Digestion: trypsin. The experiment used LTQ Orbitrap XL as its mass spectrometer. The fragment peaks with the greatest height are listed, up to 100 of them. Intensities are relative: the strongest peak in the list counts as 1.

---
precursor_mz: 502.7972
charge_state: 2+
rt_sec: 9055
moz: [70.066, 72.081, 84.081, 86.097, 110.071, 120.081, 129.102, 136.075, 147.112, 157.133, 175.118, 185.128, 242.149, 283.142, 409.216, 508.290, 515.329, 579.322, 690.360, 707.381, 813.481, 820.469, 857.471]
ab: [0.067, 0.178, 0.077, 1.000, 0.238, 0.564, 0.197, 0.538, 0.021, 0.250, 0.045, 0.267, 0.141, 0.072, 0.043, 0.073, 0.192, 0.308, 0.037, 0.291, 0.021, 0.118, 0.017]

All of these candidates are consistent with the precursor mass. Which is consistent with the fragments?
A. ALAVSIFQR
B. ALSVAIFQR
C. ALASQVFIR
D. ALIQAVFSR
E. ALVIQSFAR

(D)

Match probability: 0.99
Labelled peaks: 72.081 [imm. V] | 86.097 [imm. L/I] | 120.081 [imm. F] | 157.133 [a2] | 175.118 [y1] | 185.128 [b2] | 242.149 [IQ internal] | 409.216 [y3] | 508.290 [y4] | 579.322 [y5] | 690.360 [y6-NH3] | 707.381 [y6] | 820.469 [y7]